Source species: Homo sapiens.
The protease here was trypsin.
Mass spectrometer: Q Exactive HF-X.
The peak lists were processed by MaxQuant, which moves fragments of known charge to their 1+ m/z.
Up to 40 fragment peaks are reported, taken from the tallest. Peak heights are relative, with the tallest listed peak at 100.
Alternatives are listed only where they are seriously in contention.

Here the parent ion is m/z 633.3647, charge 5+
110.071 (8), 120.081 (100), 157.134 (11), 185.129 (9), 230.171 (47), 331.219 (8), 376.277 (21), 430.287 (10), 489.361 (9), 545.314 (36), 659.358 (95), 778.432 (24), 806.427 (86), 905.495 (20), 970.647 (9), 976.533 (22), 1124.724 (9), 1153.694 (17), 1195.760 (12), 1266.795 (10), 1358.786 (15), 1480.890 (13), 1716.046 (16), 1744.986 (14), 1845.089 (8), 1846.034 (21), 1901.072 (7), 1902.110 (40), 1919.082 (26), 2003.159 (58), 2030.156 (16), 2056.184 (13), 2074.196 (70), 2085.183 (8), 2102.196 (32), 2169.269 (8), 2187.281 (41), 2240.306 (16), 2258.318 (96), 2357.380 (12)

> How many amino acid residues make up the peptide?
The peptide is 21 residues long.

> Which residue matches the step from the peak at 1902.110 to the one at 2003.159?
Gap of 101.049 observed, consistent with residue mass 101.048 for threonine (T).

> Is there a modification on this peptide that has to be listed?
Modified: yes (a TMT 6/10/11-plex tag on the N-terminus, a TMT 6/10/11-plex tag on K13, a TMT 6/10/11-plex tag on K18 and a TMT 6/10/11-plex tag on K21).

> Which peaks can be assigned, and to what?
120.081 -> F immonium | 2258.318 -> y15 | 659.358 -> b4 | 806.427 -> b5 | 2074.196 -> y13 | 2003.159 -> y12 | 230.171 -> intact tag | 2187.281 -> y14 | 1902.110 -> y11 | 545.314 -> b3 | 778.432 -> a5 | 976.533 -> b7 | 376.277 -> y1 | 905.495 -> b6 | 2240.306 -> y15-H2O | 1716.046 -> y9 | 1358.786 -> y8 | 2056.184 -> y13-H2O | 2357.380 -> y16 | 157.134 -> internal AL-CO | 430.287 -> b2 | 185.129 -> internal AL | 331.219 -> b1 | 1845.089 -> y10 | 2169.269 -> y14-H2O

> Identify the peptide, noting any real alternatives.
(+229.16)-TVDNFVALATGEK(+229.16)GFGYK(+229.16)NSK(+229.16)
Conf.: firm, 99%
Other candidates: none

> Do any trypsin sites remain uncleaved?
The count is 2, after K13 and K18.